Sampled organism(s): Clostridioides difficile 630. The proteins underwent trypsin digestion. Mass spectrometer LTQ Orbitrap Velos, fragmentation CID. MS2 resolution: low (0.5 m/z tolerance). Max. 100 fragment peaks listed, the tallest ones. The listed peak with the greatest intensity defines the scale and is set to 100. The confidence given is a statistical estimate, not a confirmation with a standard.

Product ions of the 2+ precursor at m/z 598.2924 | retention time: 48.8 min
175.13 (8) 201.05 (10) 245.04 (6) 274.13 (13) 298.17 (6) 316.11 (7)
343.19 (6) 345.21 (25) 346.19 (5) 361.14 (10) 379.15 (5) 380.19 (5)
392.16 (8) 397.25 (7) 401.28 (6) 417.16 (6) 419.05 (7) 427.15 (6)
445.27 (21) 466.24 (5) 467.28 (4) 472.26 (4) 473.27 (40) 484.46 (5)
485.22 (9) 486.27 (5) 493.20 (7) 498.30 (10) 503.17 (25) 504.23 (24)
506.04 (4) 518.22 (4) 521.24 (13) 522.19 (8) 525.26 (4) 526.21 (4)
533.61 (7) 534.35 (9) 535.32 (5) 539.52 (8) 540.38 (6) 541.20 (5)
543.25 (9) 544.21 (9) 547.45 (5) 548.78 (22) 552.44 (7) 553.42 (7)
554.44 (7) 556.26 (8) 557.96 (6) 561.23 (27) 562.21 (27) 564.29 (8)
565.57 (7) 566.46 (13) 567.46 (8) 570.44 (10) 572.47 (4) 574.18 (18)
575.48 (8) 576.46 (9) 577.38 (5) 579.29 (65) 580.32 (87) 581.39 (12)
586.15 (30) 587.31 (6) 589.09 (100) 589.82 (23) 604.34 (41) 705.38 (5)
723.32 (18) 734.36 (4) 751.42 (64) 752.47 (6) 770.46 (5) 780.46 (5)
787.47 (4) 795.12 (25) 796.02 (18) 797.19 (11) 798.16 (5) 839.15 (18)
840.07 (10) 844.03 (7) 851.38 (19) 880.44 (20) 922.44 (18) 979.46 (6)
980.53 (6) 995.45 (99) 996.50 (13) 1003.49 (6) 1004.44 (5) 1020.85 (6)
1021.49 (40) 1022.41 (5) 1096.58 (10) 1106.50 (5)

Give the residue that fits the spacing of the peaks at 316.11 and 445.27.
The difference is 129.16, which corresponds to glutamate (E), residue mass 129.04.

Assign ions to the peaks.
y_1 175.13
b_2 201.05
y_2 274.13
b_3-H2O 298.17
b_3 316.11
y_3 345.21
a_4 417.16
b_4-H2O 427.15
b_4 445.27
y_4 473.27
y_8²⁺ 498.30
y_9²⁺ 548.78
a_5 564.29
b_5-H2O 574.18
prec-H2O²⁺ 589.09
y_5 604.34
b_6-H2O 705.38
b_6 723.32
y_6-NH3 734.36
y_6 751.42
y_6+i 752.47
b_7 851.38
y_7 880.44
b_8 922.44
y_8 995.45
y_8+i 996.50
b_9-H2O 1003.49
b_9 1021.49
b_9+i 1022.41
y_9 1096.58

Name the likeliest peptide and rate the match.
{"VTDEFMQAVR": "almost certain, 99%"}

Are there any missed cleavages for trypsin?
None.

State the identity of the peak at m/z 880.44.
m/z 880.44, ion y_7, the last 7 residues (EFMQAVR), charge 1+.

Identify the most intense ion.
At m/z 589.09 the ion is prec-H2O²⁺, which denotes the whole peptide after loss of water.